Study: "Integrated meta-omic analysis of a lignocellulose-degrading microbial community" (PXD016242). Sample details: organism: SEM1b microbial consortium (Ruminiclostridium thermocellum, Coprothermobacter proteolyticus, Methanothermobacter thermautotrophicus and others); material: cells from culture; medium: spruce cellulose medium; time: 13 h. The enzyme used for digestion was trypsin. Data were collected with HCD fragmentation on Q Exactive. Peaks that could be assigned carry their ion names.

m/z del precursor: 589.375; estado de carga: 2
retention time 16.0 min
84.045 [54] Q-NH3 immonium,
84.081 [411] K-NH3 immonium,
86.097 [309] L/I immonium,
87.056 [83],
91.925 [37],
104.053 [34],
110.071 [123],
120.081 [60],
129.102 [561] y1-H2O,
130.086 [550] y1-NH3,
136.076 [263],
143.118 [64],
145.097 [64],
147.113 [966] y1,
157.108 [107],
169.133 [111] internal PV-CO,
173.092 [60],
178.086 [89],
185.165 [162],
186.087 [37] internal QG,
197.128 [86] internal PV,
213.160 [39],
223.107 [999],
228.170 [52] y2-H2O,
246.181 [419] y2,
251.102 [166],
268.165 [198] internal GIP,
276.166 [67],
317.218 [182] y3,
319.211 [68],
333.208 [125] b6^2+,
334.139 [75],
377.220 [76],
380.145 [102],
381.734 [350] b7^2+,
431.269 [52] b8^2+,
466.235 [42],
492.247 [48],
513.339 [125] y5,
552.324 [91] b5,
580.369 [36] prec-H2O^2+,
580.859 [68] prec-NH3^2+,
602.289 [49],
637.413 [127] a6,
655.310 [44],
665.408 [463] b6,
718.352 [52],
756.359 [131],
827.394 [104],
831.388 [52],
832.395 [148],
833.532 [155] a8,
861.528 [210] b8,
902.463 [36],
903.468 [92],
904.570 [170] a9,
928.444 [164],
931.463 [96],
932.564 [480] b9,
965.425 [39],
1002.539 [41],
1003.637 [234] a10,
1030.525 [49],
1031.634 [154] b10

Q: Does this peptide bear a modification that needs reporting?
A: No reportable modification.

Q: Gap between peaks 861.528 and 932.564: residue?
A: They sit 71.036 apart, and that matches alanine (A) (residue mass 71.037).

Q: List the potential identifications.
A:
#1 RPLQGIPVAVK (99%)
Probably co-isolated: SYTATYDMVK [z=2] - 251.102: b2, 377.220: y3, 492.247: y4, 655.310: y5, 756.359: y6, 827.394: y7, 928.444: y8